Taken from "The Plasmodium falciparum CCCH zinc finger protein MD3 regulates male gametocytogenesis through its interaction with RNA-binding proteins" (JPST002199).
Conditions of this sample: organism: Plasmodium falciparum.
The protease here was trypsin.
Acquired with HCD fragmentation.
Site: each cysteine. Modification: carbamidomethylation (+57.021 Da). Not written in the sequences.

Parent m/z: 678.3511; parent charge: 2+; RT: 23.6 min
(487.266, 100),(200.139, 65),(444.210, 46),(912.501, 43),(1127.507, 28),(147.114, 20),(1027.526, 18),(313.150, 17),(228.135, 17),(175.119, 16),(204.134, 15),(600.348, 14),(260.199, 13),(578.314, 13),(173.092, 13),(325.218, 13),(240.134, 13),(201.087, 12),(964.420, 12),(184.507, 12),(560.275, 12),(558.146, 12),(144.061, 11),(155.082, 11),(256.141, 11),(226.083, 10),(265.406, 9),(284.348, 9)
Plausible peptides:
- AEKDPSQIPWGK - high, 99%
Modified residues: none; Elemental formula: C61H94N16O19; Precursor error: -0.3 ppm; Intensity explained: 53%; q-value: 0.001; Specificity: one end was not made by the enzyme
Peak annotations: 147.114 (y1); 173.092 (a2); 201.087 (b2); 204.134 (y2); 313.150 (internal-PSQ); 444.210 (b4); 487.266 (y4); 578.314 (y10++); 600.348 (y5); 912.501 (y8); 1027.526 (y9)